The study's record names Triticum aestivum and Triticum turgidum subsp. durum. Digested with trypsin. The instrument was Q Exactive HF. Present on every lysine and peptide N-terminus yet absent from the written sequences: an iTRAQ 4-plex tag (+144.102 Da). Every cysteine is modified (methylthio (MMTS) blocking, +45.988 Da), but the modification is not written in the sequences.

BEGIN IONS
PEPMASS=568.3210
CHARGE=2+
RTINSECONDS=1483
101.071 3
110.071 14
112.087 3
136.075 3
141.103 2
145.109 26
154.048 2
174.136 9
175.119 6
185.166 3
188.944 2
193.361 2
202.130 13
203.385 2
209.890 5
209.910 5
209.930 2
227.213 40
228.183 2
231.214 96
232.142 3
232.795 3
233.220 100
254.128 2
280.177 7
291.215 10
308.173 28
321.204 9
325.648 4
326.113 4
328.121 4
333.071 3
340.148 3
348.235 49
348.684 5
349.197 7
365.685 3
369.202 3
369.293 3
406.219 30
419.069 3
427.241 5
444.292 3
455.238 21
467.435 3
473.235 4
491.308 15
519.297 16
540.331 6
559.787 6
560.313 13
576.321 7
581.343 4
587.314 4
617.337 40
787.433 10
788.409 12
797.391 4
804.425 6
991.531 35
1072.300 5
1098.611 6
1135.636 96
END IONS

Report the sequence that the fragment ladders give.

Precursor: m/z 568.3210; charge: 2+; neutral mass: 1134.627 Da.

y series read C-terminus first; origin at water plus a proton (19.018):
y1 291.215: +272.197 = K(+144.10)
y2 348.235: +57.020 = G
y4 560.313: +212.078 = a gap (could be D + P, in either order)
y5 617.337: +57.024 = G
y7 787.433: +170.096 = a gap (could be A + V, or G + L/I, in either order)
Last y -> MH+ (whole peptide): 348.20 = a gap (could be F + G, after taking off the terminal +144.10, in either order)

Starting from a proton (1.007), the b series reads from the N-terminus:
b1 202.130: +201.123 = G with the terminal +144.10
b2 349.197: +147.067 = F
b3 406.219: +57.022 = G
b4 519.297: +113.078 = L/I
b5 576.321: +57.024 = G
b7 788.409: +212.088 = a gap (could be D + P, in either order)
The gap from the last b ion to the whole peptide (MH+, less water) is 329.22, which corresponds to a gap (could be G + K(+144.10), in either order)

Combined: GFGLG<212.088>GK. These steps give only the mass of each gap. I and L are not distinguished.

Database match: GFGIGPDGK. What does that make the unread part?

- PD: calculated 212.080, observed 212.088
The peptide's calculated mass is 1134.628 Da.

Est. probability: 99%
Assigned peaks:
m/z 145.109: tag ion
m/z 174.136: a1
m/z 202.130: b1
m/z 291.215: y1
m/z 321.204: a2
m/z 348.235: y2
m/z 349.197: b2
m/z 406.219: b3
m/z 491.308: a4
m/z 519.297: b4
m/z 560.313: y4
m/z 576.321: b5
m/z 617.337: y5
m/z 787.433: y7
m/z 788.409: b7
m/z 1135.636: prec